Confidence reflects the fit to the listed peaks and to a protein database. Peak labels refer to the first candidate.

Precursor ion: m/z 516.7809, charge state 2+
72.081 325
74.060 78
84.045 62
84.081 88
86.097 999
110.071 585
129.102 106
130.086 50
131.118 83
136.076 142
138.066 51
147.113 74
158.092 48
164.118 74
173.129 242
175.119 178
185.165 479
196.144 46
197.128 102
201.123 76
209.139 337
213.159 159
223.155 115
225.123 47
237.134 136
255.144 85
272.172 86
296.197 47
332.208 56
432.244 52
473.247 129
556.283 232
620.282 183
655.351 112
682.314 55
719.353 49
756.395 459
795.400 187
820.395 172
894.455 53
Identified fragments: y1 +R 175.119, y2 +P 272.172, y4 +SN 473.247, y5 +M(+15.99) 620.282, y6 +V 719.353, y7 +T 820.395, b2 +LV 213.159, y1-NH3 158.092, y2-NH3 255.144, y5-CH4SO 556.283, y6-CH4SO 655.351, y7-CH4SO 756.395, b3-H2O 296.197, a2 185.165, internal VT-CO 173.129, internal VT 201.123, V immonium 72.081, T immonium 74.060, L/I immonium 86.097
Interpretation: LVTVM(+15.99)SNPR (0.99)
Calculated mass: 1031.5434 Da
Precursor error: +3.8 ppm
Explained intensity: 62%
Bonds covered: 6 of 8
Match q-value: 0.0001
Source protein: Small ribosomal subunit protein uS13 (G4VH28)
Species: Schistosoma mansoni

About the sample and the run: Species sampled: Schistosoma mansoni. Protease used: trypsin.